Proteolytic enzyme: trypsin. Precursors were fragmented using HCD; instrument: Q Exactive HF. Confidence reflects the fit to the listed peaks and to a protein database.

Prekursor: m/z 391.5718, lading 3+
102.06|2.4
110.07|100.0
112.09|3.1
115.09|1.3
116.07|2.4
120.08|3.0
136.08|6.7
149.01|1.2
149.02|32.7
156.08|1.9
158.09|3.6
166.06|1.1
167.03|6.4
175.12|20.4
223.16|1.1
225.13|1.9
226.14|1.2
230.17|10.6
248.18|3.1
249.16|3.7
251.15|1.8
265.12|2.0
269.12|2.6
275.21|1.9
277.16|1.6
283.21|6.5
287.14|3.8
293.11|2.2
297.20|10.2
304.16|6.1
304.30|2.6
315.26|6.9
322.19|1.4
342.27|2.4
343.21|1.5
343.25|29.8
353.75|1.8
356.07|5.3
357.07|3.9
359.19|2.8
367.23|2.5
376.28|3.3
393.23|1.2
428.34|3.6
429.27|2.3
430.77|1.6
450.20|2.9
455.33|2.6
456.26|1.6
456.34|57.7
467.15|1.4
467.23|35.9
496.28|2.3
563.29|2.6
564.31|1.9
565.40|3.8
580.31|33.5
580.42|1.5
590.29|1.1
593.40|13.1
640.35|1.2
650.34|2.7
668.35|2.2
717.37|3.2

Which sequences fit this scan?
[TMT6plex]-ILHLYER, probability 99%

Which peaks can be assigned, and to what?
102.06 imm. E | 110.07 imm. H | 112.09 imm. R-17 | 136.08 imm. Y | 158.09 y_1-17 | 175.12 y_1 | 223.16 int LH-28 | 230.17 tag ion | 249.16 int LY-28 | 251.15 int LH | 265.12 int YE-28 | 277.16 int LY | 287.14 y_2-17 | 293.11 int YE | 297.20 b_3^2 | 304.16 y_2 | 315.26 a_1 | 343.25 b_1 | 353.75 b_4^2 | 359.19 y_5^2 | 428.34 a_2 | 450.20 y_3-17 | 456.34 b_2 | 467.23 y_3 | 565.40 a_3 | 580.31 y_4 | 593.40 b_3 | 717.37 y_5

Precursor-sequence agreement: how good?
Computed m/z 391.5712, giving +1.6 ppm error.

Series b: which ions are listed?
b1, b2, b3 and b4.

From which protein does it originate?
Pyruvate carboxylase, mitochondrial (Pc, P52873), residues 257 to 263.

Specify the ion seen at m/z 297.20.
The ion at m/z 297.20 is b_3^2, corresponding to the first 3 residues (ILH), charge 2+.